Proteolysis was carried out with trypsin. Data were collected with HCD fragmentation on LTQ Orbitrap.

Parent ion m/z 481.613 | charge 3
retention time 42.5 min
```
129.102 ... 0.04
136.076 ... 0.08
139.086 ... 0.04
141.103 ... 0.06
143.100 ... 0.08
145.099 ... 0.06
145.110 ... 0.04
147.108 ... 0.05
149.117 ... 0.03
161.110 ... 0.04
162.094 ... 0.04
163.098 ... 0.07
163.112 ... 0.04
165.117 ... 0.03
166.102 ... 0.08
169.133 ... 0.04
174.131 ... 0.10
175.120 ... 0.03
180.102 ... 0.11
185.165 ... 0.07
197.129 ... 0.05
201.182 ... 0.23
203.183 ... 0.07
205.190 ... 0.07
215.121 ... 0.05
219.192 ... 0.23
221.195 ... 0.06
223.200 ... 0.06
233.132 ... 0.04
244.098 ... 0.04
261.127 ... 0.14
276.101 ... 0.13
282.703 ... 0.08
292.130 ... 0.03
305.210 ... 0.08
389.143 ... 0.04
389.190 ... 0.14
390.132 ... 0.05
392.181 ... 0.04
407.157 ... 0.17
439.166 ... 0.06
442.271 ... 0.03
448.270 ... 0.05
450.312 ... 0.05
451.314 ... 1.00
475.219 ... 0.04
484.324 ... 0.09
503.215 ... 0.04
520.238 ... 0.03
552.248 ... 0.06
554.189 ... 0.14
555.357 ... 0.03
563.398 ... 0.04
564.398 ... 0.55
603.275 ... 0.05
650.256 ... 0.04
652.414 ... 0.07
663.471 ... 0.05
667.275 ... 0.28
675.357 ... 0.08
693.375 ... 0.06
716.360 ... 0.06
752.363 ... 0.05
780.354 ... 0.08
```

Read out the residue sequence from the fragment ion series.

Precursor record: m/z 481.613 | charge 3+ | neutral mass 1441.817 Da.

In the y series, reading runs from the C-terminus and begins at water plus a proton (19.018):
y1 451.314: +432.296 = K(+304.21)
y2 564.398: +113.084 = L/I
y3 663.471: +99.073 = V
Subtracting the last y ion from MH+: 779.35 = a gap that this step does not resolve

b series read N-terminus first; origin at a proton (1.007):
b2 261.127: +260.120 = a gap that could be L/I + M(+15.99), or P + Y
b3 389.190: +128.063 = Q
b4 552.248: +163.058 = Y
b5 667.275: +115.027 = D
b6 780.354: +113.079 = L/I
Interval from the last b ion to the full peptide (MH+ less H2O): 644.46 = a gap that this step does not resolve

These singly charged ions give only part of the sequence: <260.120>QYDLVLK[iTRAQ8plex]. Any L could be I.

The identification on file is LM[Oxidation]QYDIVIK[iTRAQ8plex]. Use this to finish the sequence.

LM[Oxidation] weighs 260.119, for the gap of 260.120.
Calculated mass 1441.816 Da; observed 1441.817 Da.

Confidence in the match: 99%
Peak labels:
136.076 Imm-Y
197.129 b2-CH4SO+
233.132 a2+
261.127 b2+
276.101 internal M[Oxidation]Q
282.703 y2++
292.130 internal QY
305.210 intact tag
389.190 b3+
392.181 internal YDI
407.157 internal QYD
439.166 internal M[Oxidation]QY
451.314 y1+
520.238 internal QYDI
552.248 b4+
554.189 internal M[Oxidation]QYD
564.398 y2+
603.275 b5-CH4SO+
650.256 b5-NH3+
663.471 y3+
667.275 b5+
716.360 b6-CH4SO+
752.363 a6+
780.354 b6+